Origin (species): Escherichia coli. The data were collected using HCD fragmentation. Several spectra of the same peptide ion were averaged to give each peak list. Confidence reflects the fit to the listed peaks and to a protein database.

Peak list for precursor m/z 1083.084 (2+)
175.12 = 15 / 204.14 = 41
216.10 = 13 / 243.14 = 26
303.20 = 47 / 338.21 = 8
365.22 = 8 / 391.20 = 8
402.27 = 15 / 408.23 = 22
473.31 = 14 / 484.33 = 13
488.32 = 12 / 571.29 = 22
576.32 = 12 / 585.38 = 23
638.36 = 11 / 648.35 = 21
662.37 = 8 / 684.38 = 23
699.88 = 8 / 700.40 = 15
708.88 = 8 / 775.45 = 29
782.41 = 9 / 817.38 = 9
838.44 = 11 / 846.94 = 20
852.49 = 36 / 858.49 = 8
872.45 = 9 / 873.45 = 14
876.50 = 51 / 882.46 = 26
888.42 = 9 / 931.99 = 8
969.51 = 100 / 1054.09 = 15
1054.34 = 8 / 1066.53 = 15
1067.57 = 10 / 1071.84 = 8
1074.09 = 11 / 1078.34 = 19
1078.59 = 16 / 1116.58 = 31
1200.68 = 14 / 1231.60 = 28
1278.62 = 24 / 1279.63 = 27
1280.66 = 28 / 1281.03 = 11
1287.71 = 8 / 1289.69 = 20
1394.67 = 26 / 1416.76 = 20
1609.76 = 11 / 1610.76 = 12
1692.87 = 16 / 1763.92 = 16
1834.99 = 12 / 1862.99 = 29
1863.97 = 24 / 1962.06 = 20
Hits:
#1 YRGATLLTPNLSEFEAVVGK (confident)
Mods: none
Chemical formula: C98H157N25O30
Order not shown by the fragments: Y1-L6, P9-N10, G19-K20
Peaks accounted for:
876.50 → b8+
303.20 → y3+
204.14 → y2+
1862.99 → b17+
775.45 → b7+
882.46 → b16++
1863.97 → b17+ isotope
846.94 → b15++
1962.06 → b18+
1289.69 → y12+
1416.76 → b13+
1078.59 → y10+
1763.92 → b16+
1692.87 → b15+
402.27 → y4+
873.45 → b16-H2O++
1200.68 → b11+
473.31 → y5+
1834.99 → a17+
1074.09 → precursor-H2O++
782.41 → b14++
708.88 → b13++
931.99 → b17++
699.88 → b13-H2O++
858.49 → b8-H2O+
1287.71 → b12+
662.37 → b6+